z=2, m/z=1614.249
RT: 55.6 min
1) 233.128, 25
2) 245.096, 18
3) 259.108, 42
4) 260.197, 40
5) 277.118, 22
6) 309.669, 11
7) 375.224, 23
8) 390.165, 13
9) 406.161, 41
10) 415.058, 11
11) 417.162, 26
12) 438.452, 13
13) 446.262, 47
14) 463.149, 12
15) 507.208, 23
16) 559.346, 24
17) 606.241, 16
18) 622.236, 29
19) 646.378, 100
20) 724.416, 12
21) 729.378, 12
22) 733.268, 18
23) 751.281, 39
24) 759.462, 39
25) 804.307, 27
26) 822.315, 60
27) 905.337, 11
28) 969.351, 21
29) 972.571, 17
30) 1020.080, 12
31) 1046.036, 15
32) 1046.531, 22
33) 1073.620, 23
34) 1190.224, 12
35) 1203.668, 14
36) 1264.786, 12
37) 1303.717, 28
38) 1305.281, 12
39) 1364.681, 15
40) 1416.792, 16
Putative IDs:
1. [Acetyl]-YAETDEAM[Oxidation]PAPYGNNELTETNVISIADLK - good, 90%
Mods: acetylation on the N-terminus and oxidation on M8
Molecular formula: C139H215N33O53S
Monoisotopic mass: 3226.4864 Da
Intensity explained: 79%
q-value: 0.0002
Measured neutral mass: 3226.483 Da
Order not fixed by the main ion series: Y1-A2, P9-A10, P11-E16, T18-E19, N21-V22, L28-K29
Assignments: 245.096: int(M[Oxidation]P), 259.108: b2-H2O, 260.197: y2, 277.118: b2, 375.224: y3, 406.161: b3, 417.162: int(AETD), 446.262: y4, 463.149: int(DEAM[Oxidation]), 507.208: b4, 559.346: y5, 622.236: b5, 646.378: y6, 733.268: b6-H2O, 751.281: b6, 759.462: y7, 804.307: b7-H2O, 822.315: b7, 969.351: b8, 972.571: y9, 1046.036: y19 2+, 1046.531: y19 2+ 13C, 1073.620: y10, 1303.717: y12, 1416.792: y13

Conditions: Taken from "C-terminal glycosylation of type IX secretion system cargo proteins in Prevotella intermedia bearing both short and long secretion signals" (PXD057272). Taxon: Prevotella intermedia ATCC 25611 = DSM 20706. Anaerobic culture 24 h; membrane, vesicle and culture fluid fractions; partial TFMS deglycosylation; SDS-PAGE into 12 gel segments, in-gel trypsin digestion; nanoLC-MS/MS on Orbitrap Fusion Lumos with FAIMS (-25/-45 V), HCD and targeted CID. Conditions of this sample: strain: ATCC 25611; medium: brain-heart infusion and tryptic soy broth with hemin, vitamin K and cysteine; time: 24 h growth. The digesting enzyme was trypsin. The mass spectrometer used for acquisition was Orbitrap Fusion Lumos.